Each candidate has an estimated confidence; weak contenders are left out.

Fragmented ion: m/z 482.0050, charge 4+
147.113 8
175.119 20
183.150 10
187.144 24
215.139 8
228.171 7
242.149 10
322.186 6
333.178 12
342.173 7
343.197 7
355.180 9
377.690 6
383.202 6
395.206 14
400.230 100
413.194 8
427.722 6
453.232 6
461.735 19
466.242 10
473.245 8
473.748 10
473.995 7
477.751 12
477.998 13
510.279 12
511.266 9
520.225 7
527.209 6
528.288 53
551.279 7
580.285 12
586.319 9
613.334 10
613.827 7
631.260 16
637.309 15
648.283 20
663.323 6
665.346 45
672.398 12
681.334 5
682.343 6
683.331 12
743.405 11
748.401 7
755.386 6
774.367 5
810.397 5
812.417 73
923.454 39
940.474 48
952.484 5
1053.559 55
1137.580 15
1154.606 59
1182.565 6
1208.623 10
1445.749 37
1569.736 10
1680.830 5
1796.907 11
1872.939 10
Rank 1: KVKDDNATIQFHQPQR
Est. probability: 99%
Alternatives: none found
Formula: C83H133N27O26
Calculated mass: 1923.9915 Da
Precursor error: -0.3 ppm
Intensity explained: 68%
Bond coverage: 12 of 15
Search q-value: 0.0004
Measured neutral mass: 1923.991 Da
Peak labels:
- 175.119: y1 +R
- 400.230: y3 +PQ
- 528.288: y4 +Q
- 665.346: y5 +H
- 333.178: y5++
- 812.417: y6 +F
- 940.474: y7 +Q
- 1053.559: y8 +I
- 1154.606: y9 +T
- 1569.736: y13
- 1796.907: y15 +VK
- 228.171: b2 +KV
- 586.319: b5 +KDD
- 383.202: y3-NH3
- 510.279: y4-H2O
- 511.266: y4-NH3
- 923.454: y7-NH3
- 1137.580: y9-NH3
- 1208.623: y10-NH3
- 683.331: b6-NH3
- 342.173: b6-NH3++
- 377.690: b7-NH3++
- 427.722: b8-H2O++
- 477.751: precursor-NH3++++
- 187.144: internal TI-CO
- 215.139: internal TI
- 242.149: internal IQ
- 343.197: internal VKD
- 413.194: internal QFH
- 477.998: precursor-NH3++++ isotope

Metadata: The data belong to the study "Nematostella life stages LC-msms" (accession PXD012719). Sample source (organism): Nematostella vectensis. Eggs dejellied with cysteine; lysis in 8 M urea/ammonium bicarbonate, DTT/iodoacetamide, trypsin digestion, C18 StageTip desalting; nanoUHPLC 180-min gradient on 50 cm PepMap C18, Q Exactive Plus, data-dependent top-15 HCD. The digesting enzyme was trypsin. Processing: isotope clusters collapsed and converted to charge 1; other peaks left as measured.